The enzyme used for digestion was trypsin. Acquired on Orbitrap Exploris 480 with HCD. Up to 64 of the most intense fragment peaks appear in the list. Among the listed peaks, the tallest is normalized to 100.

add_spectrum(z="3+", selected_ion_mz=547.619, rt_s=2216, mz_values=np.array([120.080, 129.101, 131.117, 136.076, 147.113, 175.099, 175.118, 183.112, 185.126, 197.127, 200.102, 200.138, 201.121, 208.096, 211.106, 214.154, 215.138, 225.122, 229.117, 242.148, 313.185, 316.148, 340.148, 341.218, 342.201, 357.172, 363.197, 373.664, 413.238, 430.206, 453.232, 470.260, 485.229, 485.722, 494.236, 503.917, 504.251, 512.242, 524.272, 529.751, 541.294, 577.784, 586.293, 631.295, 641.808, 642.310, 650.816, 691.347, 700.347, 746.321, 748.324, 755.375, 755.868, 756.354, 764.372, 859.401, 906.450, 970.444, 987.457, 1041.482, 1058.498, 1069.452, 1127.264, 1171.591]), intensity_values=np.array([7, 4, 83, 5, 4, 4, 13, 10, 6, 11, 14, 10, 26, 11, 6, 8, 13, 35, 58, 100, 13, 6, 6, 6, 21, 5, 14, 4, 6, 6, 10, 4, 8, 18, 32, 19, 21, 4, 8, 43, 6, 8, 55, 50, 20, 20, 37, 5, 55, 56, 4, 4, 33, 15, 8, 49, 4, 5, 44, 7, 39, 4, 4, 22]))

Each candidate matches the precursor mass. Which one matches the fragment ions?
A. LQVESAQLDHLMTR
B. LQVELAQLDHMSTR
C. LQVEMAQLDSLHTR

The answer is B, LQVELAQLDHMSTR.

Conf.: 0.99
Matched peaks:
y1 175.12
int. LA 185.13
int. AQ 200.10
int. VE-CO 201.12
int. VE-H2O 211.11
a2 214.15
b2-NH3 225.12
int. VE 229.12
b2 242.15
int. LAQ 313.19
y5(2+) 316.15
b3 341.22
int. VEL 342.20
int. QVE 357.17
y3 363.20
y6(2+) 373.66
int. VELA 413.24
y7(2+) 430.21
b4-NH3 453.23
b4 470.26
y8-H2O(2+) 485.23
y8-NH3(2+) 485.72
y4 494.24
y9(2+) 529.75
y10-NH3(2+) 577.78
y10(2+) 586.29
y5 631.30
y11-H2O(2+) 641.81
y11-H2O(2+) isotope 642.31
y11(2+) 650.82
y12-H2O(2+) 691.35
y12(2+) 700.35
y6 746.32
y13-H2O(2+) 755.38
y13-NH3(2+) 755.87
y13(2+) 764.37
y7 859.40
y8-NH3 970.44
y8 987.46
y9-NH3 1041.48
y9 1058.50
y10 1171.59